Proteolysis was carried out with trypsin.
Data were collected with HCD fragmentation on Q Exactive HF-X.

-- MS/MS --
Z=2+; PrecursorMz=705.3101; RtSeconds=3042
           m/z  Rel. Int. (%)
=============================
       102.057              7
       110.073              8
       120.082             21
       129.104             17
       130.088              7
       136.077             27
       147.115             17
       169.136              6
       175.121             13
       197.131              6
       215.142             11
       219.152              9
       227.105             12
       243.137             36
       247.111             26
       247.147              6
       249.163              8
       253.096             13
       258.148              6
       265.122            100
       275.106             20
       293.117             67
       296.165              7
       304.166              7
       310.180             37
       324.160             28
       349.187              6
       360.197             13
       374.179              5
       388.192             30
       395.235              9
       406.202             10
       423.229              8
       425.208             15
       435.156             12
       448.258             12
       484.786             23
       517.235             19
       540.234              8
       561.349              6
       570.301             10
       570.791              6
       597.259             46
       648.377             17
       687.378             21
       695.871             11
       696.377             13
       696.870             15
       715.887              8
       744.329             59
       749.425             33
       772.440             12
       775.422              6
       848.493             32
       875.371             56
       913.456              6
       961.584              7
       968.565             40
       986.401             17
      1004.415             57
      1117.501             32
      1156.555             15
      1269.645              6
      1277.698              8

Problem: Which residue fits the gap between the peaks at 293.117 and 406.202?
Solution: Observed difference: 113.085. Matching residue: leucine or isoleucine (L/I). Residue mass: 113.084.

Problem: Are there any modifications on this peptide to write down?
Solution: No reportable modification.

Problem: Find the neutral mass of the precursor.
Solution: Using (m/z − 1.00728) × 2, the mass is 1408.606 Da.

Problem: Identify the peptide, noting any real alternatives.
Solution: EYIEMFGDDYK [0.99]

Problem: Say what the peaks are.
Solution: 102.057 -> a1+, 120.082 -> Imm-F, 129.104 -> y1-H2O+, 130.088 -> y1-NH3+, 136.077 -> Imm-Y, 147.115 -> y1+, 215.142 -> IE-CO internal, 243.137 -> IE internal, 265.122 -> a2+, 275.106 -> b2-H2O+, 293.117 -> b2+, 310.180 -> y2+, 374.179 -> IEM internal, 388.192 -> b3-H2O+, 406.202 -> b3+, 425.208 -> y3+, 435.156 -> FGDD internal, 517.235 -> b4-H2O+, 540.234 -> y4+, 597.259 -> y5+, 744.329 -> y6+, 875.371 -> y7+, 986.401 -> y8-H2O+, 1004.415 -> y8+, 1117.501 -> y9+

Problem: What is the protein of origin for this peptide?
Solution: UDP-glucose 4-epimerase (galE, A0AB35G1G7, Leuconostoc gelidum), residues 203 to 213 (shared; other genes: 2).

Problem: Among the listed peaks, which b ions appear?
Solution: b2 and b3.